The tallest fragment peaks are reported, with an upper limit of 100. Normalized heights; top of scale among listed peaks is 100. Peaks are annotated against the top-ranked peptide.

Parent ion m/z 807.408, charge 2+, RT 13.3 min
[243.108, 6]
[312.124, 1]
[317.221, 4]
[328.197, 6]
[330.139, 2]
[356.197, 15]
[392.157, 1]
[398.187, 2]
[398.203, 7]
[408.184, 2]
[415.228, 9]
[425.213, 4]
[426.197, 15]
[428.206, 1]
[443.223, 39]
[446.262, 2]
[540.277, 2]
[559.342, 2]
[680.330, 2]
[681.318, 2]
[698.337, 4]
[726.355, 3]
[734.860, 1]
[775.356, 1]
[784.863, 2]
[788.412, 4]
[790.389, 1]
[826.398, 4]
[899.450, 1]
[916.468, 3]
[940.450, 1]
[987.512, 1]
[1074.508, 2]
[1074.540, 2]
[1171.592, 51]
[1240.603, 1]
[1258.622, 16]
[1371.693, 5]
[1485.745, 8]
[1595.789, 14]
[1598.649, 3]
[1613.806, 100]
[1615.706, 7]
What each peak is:
m/z 317.221: y3
m/z 446.262: y4
m/z 559.342: y5
m/z 788.412: y7
m/z 916.468: y8
m/z 987.512: y9
m/z 1074.540: y10
m/z 1171.592: y11
m/z 1258.622: y12
m/z 1371.693: y13
m/z 1485.745: y14
m/z 243.108: b3
m/z 356.197: b4
m/z 443.223: b5
m/z 540.277: b6
m/z 698.337: b8
m/z 826.398: b9
m/z 940.450: b10
m/z 899.450: y8-NH3
m/z 1240.603: y12-H2O
m/z 734.860: y14-NH3++
m/z 425.213: b5-H2O
m/z 426.197: b5-NH3
m/z 680.330: b8-H2O
m/z 681.318: b8-NH3
m/z 328.197: a4
m/z 415.228: a5
m/z 1613.806: precursor
Shortlist:
* GANLSPSAQNDLEVAK (prob. 0.99)
Calculated mass: 1612.8057 Da
Bond coverage: 12 of 15
Protein: Tetratricopeptide repeat protein (Amuc_0543, B2UP11)
Location: 148-163
Taxon: Akkermansia muciniphila
Observed mass: 1612.801 Da
Residues the ladder does not order: G1-A2, V14-K16

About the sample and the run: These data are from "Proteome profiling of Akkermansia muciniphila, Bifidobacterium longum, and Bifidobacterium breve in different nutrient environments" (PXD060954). The biological material was derived from Akkermansia muciniphila ATCC BAA-835. Recorded for this sample: strain: ATCC BAA-835; treatment: monoculture; medium: BHI base medium; material: cell pellet; time: 24 h. Digestion protease: trypsin. Measured on timsTOF Pro.